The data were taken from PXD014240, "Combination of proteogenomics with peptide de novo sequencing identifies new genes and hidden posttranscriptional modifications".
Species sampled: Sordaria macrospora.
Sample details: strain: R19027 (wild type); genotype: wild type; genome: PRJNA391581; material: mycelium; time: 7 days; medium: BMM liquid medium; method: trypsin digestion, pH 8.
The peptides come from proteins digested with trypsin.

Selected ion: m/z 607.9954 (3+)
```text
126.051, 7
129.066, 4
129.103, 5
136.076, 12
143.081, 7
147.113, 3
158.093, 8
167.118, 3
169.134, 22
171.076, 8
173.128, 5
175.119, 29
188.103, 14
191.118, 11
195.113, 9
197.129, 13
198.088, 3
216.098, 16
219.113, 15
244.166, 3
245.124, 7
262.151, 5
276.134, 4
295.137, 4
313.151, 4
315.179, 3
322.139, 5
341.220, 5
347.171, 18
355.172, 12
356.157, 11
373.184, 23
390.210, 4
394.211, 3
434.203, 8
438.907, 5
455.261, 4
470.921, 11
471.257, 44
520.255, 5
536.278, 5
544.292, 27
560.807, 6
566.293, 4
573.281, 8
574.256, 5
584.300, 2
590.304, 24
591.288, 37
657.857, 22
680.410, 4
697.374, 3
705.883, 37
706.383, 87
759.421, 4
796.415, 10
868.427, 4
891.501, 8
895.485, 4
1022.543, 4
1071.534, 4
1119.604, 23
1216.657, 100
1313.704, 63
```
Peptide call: NTPVPPPPMGGPPKGGPPK [firm]
Monoisotopic mass: 1820.9607 Da
Matched intensity: 35%
Bonds covered: 13 of 18
From protein: PDZ GRASP-type domain-containing protein (SMACR_00391, A0A8S8ZN82)
Position in protein: 346-364
Taxon: Sordaria macrospora
Precursor neutral mass: 1820.964 Da
Order not shown by the fragments: N1-T2, G10-P12, P13-K14
Matched peaks:
147.113	y1 +K
244.166	y2 +P
341.220	y3 +P
455.261	y5 +GG
680.410	y7 +PK
891.501	y10 +GGP
1022.543	y11 +M
1119.604	y12 +P
1216.657	y13 +P
1313.704	y14 +P
705.883	y15++ +P
216.098	b2 +NT
313.151	b3 +P
129.103	y1-H2O
697.374	y15-NH3++
198.088	b2-H2O
295.137	b3-H2O
394.211	b4-H2O
188.103	a2
520.255	int(PPPPM)